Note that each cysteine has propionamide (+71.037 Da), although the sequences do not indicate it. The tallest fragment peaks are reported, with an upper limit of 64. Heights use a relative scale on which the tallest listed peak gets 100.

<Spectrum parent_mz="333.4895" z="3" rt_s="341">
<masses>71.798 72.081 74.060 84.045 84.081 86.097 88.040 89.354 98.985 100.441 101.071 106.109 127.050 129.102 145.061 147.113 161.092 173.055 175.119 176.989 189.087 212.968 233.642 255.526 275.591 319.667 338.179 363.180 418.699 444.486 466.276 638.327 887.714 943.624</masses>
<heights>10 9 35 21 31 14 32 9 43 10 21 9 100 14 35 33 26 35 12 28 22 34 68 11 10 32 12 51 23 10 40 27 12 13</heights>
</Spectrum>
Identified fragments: [(74.060, "y1^2+"), (84.081, "Imm-K-NH3"), (88.040, "Imm-D"), (129.102, "y1-H2O"), (145.061, "a2"), (147.113, "y1"), (173.055, "b2"), (233.642, "y3^2+"), (319.667, "y5^2+"), (363.180, "y6^2+"), (466.276, "y3"), (638.327, "y5")]
Likeliest peptide: GDTSGDYRK, 0.99
Mods: none; Elemental formula: C40H63N13O17; Theoretical neutral mass: 997.4465 Da; Matched intensity: 49%; Observed mass: 997.447 Da; Order taken from the database: G1-D2, G5-D6, Y7-R8

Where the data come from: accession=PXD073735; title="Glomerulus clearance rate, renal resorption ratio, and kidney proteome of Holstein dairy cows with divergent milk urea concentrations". The sample originates from Bos taurus. Digestion enzyme: trypsin. Acquisition instrument: Q Exactive HF.